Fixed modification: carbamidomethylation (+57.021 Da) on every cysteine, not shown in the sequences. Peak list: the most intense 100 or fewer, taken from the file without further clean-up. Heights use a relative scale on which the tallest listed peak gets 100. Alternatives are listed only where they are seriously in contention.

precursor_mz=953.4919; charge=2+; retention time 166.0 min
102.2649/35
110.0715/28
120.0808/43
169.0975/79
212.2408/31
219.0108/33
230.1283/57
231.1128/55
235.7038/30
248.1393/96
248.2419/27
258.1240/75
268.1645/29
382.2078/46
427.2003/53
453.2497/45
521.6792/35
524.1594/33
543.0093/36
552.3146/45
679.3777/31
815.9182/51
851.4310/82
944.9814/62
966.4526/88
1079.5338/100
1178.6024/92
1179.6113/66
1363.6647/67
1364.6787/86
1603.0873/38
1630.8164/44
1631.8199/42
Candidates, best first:
  QFPAVNAVIDGDDIIYR, probability 90%
Modifications: none | Chemical formula: C86H132N22O27 | Calculated monoisotopic mass: 1904.9632 Da | Explained intensity: 73% | Cleavages seen: 7 of 16 | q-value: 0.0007 | Neutral mass: 1904.969 Da
Assignments: 120.0808 Imm-F | 169.0975 internal-PA | 248.1393 a2 | 258.1240 b2-H2O | 268.1645 internal-PAV | 382.2078 internal-PAVN | 427.2003 b4-NH3 | 552.3146 internal-PAVNAV | 679.3777 y5 | 815.9182 y15²⁺ | 851.4310 y7 | 944.9814 parent-NH3²⁺ | 966.4526 y8 | 1079.5338 y9 | 1178.6024 y10 | 1179.6113 y10 isotope | 1363.6647 y12 | 1364.6787 y12 isotope | 1630.8164 y15 | 1631.8199 y15 isotope

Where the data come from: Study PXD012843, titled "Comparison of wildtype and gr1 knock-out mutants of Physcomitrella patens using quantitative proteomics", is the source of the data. Sample origin: Physcomitrium patens. Digestion of the proteins employed trypsin. For these measurements the instrument was Q Exactive and fragmentation was done by HCD.